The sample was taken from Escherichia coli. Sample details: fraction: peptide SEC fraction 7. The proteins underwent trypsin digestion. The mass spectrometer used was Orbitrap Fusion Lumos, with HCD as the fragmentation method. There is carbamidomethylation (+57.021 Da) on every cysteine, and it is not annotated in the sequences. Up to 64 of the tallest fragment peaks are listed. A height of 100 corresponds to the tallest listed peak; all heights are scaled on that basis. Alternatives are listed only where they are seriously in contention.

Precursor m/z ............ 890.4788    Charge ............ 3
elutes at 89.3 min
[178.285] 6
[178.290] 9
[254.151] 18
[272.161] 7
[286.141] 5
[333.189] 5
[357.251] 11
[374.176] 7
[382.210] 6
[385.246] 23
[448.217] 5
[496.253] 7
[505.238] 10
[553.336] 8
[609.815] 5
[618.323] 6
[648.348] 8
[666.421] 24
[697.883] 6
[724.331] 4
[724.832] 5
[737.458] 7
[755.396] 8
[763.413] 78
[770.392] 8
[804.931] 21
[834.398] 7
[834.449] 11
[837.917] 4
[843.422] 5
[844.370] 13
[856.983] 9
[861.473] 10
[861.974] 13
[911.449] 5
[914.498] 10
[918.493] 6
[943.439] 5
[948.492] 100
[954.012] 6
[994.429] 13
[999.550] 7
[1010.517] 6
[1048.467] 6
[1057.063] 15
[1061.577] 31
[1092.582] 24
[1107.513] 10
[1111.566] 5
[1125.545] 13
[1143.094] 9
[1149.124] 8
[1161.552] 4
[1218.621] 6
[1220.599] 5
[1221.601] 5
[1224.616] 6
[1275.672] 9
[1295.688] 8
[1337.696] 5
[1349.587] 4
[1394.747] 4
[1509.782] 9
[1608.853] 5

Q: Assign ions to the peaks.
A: y3 +SAR at 333.189, y4 +Y at 496.253, y7 +PGI at 763.413, y7 2+ at 382.210, y8 +A at 834.449, y10 +GG at 948.492, y11 +L at 1061.577, y13 +DV at 1275.672, y24 2+ at 1143.094, b3 +VTA at 272.161, b4 +L at 385.246, b6 +PA at 553.336, b7 +I at 666.421, b8 +A at 737.458, b12 at 1111.566, b14 +LA at 1295.688, b15 +V at 1394.747, b16 +D at 1509.782, b17 +V at 1608.853, y6-H2O at 648.348, b3-H2O at 254.151, a4 at 357.251, int. AVD at 286.141

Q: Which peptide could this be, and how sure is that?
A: VTALPAIADDSGLAVDVLGGAPGIYSAR, probability 0.99
Likely also present: AAAWFAEEDTGAQVLLCSEIGSEGR (3+), giving y4 at 448.217, y5 at 505.238, y6 at 618.323, y8 at 834.398, y9 at 994.429, y10 at 1107.513, y11 at 1220.599